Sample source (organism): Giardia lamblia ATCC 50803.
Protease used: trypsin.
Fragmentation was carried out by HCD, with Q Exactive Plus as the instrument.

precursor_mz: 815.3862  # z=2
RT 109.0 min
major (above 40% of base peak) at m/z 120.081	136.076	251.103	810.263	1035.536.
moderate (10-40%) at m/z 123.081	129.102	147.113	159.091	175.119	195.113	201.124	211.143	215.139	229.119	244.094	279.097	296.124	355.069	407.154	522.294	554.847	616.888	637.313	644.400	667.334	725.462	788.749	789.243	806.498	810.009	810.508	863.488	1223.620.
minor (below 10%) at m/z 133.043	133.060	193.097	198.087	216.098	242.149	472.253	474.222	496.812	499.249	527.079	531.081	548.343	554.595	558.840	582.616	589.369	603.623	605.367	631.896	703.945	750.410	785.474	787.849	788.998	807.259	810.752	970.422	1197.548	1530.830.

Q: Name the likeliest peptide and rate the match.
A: DYQSTGDLIN(deam)DFLK (confident)

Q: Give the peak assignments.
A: 120.081 -> immonium F | 129.102 -> y1-H2O | 136.076 -> immonium Y | 147.113 -> y1 | 198.087 -> internal-QS-H2O | 201.124 -> internal-DL-CO | 216.098 -> internal-QS | 229.119 -> internal-DL | 251.103 -> a2 | 279.097 -> b2 | 407.154 -> b3 | 522.294 -> y4 | 637.313 -> y5 | 667.334 -> y12-H2O²⁺ | 750.410 -> y6 | 863.488 -> y7 | 1035.536 -> y9 | 1223.620 -> y11

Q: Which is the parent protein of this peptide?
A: Glucokinase (GL50803_008826, E2RU42, Giardia intestinalis), residues 42 to 55.

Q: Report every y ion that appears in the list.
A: y1, y4, y5, y6, y7, y9 and y11.